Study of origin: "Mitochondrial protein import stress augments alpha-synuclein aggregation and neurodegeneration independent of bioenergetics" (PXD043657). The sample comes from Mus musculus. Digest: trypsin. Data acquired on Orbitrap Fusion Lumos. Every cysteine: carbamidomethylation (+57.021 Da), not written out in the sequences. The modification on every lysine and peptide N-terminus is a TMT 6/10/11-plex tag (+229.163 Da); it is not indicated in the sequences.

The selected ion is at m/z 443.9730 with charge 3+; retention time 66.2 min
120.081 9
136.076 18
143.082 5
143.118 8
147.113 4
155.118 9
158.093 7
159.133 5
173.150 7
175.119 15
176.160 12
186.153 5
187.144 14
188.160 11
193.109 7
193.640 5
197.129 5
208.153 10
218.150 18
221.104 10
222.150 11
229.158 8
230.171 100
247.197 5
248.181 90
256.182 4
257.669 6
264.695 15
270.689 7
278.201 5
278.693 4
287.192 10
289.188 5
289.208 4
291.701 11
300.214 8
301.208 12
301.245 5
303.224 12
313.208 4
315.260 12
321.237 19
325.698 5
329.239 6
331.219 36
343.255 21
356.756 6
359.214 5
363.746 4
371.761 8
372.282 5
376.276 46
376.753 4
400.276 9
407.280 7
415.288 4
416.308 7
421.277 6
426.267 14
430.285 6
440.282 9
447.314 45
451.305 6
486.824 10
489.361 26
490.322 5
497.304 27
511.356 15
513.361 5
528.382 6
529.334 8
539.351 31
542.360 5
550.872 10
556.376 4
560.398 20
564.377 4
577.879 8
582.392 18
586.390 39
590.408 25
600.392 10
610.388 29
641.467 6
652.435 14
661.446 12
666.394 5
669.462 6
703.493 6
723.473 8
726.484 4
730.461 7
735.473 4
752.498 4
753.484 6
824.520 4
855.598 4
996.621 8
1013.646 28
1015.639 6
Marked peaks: y1 +K = 376.28, y2 +A = 447.31, y3 +I = 560.40, y4 +T = 661.45, b1 +G = 287.19, b2 +L = 400.28, b3 +R = 556.38, b3++ = 278.69, b4 +L = 669.46, y2-NH3 = 430.29, y7-H2O++ = 513.36, b3-NH3 = 539.35, b4-NH3 = 652.44, b5-H2O = 752.50, b5-NH3 = 753.48, b5-H2O++ = 376.75, a2 = 372.28, a3 = 528.38, a4 = 641.47, tag ion = 230.17
Interpretation: GLRLTIAK 0.99
Modifications: only the fixed ones | Calculated monoisotopic mass: 1328.8910 Da | Mass error: +4.7 ppm | Explained intensity: 28% | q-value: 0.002 | Precursor neutral mass: 1328.897 Da | Order taken from the database: none